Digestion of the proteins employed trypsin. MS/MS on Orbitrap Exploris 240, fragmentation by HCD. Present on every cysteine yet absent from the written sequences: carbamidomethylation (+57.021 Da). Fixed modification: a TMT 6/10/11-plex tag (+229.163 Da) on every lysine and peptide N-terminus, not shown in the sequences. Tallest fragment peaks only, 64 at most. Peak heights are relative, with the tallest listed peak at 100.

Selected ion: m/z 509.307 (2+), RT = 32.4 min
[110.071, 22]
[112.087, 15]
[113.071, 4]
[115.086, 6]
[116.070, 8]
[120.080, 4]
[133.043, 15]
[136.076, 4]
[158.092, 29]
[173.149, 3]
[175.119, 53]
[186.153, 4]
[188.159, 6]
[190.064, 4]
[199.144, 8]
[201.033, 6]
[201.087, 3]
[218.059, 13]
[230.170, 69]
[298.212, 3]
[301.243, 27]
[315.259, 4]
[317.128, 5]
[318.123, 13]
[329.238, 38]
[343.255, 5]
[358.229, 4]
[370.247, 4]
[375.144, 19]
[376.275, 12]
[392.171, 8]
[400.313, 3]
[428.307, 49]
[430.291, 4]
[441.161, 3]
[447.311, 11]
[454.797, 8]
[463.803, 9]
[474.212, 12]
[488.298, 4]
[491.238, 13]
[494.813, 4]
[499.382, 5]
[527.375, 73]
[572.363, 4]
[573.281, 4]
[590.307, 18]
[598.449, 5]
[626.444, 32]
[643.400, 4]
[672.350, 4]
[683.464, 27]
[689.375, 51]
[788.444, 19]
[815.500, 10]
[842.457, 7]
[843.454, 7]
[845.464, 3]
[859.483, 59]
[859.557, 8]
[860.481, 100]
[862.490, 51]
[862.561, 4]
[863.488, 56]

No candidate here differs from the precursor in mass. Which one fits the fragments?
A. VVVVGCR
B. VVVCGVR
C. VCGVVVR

VVVVGCR, labeled A. b and y ions with a match: 10 for A, 7 for B and 3 for C.

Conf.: very strong, 99%
Explained peaks: 112.087: imm(R-NH3), 133.043: imm(C(cam)), 158.092: y1-NH3, 175.119: y1, 190.064: int GC-CO, 199.144: int VV, 218.059: int GC, 230.170: tag ion, 298.212: int VVV, 301.243: a1, 317.128: int VGC, 318.123: y2-NH3, 329.238: b1, 375.144: y3-NH3, 392.171: y3, 400.313: a2, 428.307: b2, 474.212: y4-NH3, 491.238: y4, 499.382: a3, 527.375: b3, 573.281: y5-NH3, 590.307: y5, 598.449: a4, 626.444: b4, 672.350: y6-NH3, 683.464: b5, 689.375: y6